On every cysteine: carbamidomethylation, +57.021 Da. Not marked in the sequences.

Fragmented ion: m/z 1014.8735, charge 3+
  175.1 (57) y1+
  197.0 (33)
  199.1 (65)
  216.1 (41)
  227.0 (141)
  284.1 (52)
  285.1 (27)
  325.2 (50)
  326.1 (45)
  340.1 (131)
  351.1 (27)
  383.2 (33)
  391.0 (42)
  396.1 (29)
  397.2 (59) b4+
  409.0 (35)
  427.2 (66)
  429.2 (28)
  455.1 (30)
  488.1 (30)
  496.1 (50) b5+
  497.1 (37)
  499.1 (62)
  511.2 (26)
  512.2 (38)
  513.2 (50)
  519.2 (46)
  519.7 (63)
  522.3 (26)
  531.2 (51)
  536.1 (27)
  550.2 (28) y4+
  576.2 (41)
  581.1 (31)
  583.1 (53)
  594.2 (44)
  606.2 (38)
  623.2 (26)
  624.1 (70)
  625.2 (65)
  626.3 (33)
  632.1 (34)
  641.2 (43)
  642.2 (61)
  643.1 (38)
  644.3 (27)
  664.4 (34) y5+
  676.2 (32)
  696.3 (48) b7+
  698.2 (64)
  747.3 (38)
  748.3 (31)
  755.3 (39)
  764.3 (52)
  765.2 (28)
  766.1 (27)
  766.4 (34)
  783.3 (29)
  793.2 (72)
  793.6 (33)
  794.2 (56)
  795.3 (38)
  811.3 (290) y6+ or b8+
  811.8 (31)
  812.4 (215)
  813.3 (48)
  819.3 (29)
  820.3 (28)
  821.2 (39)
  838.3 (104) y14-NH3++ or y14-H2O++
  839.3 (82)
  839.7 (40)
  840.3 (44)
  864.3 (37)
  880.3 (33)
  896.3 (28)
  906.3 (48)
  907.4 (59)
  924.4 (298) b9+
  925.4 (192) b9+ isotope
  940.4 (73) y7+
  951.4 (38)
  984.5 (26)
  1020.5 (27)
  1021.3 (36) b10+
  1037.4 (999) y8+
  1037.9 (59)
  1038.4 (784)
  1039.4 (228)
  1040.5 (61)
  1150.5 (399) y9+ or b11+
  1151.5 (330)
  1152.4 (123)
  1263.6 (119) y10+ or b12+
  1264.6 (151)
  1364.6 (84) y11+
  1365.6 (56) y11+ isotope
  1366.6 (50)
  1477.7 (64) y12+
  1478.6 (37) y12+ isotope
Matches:
1. IGPEVEADIPEISSQLTLLPEFNYLVR [0.99]
PTMs: none | Elemental formula: C139H220N32O44 | Monoisotopic mass: 3041.5961 Da | Cleavages seen: 12 of 26 | Source protein: Peptidase-like (Tery_0783, Q117X1) | Taxon: Trichodesmium erythraeum | Neutral mass: 3041.599 Da | Stretches of unproven order: I1-E4, E6-A7, D8-I9, E11-Q15, T17-L19, E21-F22, Y24-V26

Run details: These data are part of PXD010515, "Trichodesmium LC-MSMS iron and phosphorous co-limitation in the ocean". Sampled organism(s): Trichodesmium erythraeum IMS101. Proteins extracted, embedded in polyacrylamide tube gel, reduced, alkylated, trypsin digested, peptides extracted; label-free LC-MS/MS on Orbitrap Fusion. Recorded for this sample: strain: IMS101. The protease here was trypsin. Mass spectrometer used: Orbitrap Fusion. Fragment masses are of low resolution, good to about 0.5 m/z.